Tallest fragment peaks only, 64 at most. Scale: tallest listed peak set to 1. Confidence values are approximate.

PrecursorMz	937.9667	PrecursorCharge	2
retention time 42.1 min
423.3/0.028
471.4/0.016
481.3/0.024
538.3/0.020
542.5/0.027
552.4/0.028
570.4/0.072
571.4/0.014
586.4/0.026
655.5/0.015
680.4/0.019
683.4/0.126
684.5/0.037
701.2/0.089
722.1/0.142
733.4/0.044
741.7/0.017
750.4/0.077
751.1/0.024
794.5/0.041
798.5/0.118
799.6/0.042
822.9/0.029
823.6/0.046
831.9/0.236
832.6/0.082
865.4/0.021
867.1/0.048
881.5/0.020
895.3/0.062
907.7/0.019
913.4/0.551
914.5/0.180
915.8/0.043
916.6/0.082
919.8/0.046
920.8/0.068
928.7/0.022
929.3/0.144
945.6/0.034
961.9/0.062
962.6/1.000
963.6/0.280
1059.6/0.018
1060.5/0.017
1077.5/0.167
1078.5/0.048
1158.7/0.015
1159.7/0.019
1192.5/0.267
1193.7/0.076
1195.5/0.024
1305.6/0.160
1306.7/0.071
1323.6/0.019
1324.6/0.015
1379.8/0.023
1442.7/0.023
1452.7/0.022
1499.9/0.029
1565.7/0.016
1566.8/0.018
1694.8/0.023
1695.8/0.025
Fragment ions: y3 +IER[+6.0201] (423.3); y5 +QE (680.4); y6 +N (794.5); y7 +A (865.4); y8 +P (962.6); y9 +D (1077.5); y10 +D (1192.5); y11 +L (1305.6); y12 +H (1442.7); y12++ (722.1); y13++ +G (750.4); y14++ +Y (831.9); y15++ +V (881.5); b5 (570.4); b6 +L (683.4); b7 +D (798.5); b8 +D (913.4); b11 +PAN (1195.5); b12 +Q (1323.6); b13 +E (1452.7); b14 +I (1565.7); b15 +E (1694.8); y8-NH3 (945.6); y9-H2O (1059.6); y14-H2O++ (822.9); b8-H2O (895.3); a5 (542.5); b5 M+1 (571.4); b6 M+1 (684.5); b7 M+1 (799.6); b8 M+1 (914.5); y8 M+1 (963.6); y9 M+1 (1078.5); y10 M+1 (1193.7); b12 M+1 (1324.6); b14 M+1 (1566.8); b15 M+1 (1695.8)
Shortlist:
#1 IVYGHLDDPANQEIER[+6.0201], 99%
PTMs: a heavy SILAC label on R16; Molecular formula: C75[13C]6H125N23O28; Monoisotopic mass: 1873.9266 Da; Intensity explained: 78%; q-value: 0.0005; From protein: Aconitate hydratase, mitochondrial (Aco2, Q99KI0); Position in protein: 69-84; Organism: Mus musculus; Stretches of unproven order: none

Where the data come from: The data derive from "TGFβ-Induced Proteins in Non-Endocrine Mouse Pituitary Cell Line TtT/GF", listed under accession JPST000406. The biological source of the sample is Mus musculus. Sample conditions: strain: TtT/GF; material: cultured cells; silac mix: vehicle (light) and TGFβ (heavy); fraction: fraction 3. Protein digestion was performed with trypsin. Measurements were performed with LTQ Orbitrap as the instrument. Fragment m/z values are accurate only to about 0.5.